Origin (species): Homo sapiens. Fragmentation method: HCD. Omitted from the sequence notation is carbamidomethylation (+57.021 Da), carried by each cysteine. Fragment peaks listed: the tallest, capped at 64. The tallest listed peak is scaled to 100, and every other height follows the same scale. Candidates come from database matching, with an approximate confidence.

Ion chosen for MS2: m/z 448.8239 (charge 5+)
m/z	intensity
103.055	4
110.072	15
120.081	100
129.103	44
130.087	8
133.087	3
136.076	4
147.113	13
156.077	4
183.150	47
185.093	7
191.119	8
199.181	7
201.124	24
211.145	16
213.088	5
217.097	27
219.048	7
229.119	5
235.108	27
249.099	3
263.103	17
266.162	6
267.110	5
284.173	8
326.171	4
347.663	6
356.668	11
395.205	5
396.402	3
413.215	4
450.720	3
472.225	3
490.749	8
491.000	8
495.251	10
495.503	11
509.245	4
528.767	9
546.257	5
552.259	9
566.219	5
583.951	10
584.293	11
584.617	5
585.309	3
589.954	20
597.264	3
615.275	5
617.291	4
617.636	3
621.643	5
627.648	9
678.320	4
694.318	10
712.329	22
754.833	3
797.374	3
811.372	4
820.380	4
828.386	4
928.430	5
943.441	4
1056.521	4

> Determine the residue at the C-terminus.
Lysine (K)

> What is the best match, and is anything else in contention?
#1 FDPIIEDRHGGYKPSDEHK, confident

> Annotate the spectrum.
110.072 (immonium H) | 120.081 (immonium F) | 129.103 (y1-H2O) | 130.087 (y1-NH3) | 136.076 (immonium Y) | 147.113 (y1) | 183.150 (int(PI-CO)) | 185.093 (int(PS)) | 211.145 (int(PI)) | 213.088 (int(DP)) | 235.108 (a2) | 249.099 (int(EH-H2O)) | 263.103 (b2) | 266.162 (y2-H2O) | 267.110 (int(EH)) | 284.173 (y2) | 326.171 (int(DPI)) | 347.663 (y6-H2O^2+) | 356.668 (y6^2+) | 395.205 (y3-H2O) | 396.402 (y17^5+) | 413.215 (y3) | 509.245 (y13^3+) | 552.259 (y14^3+) | 566.219 (int(PSDEH)) | 589.954 (y15^3+) | 597.264 (y5-H2O) | 615.275 (y5) | 627.648 (y16^3+) | 694.318 (y6-H2O) | 712.329 (y6)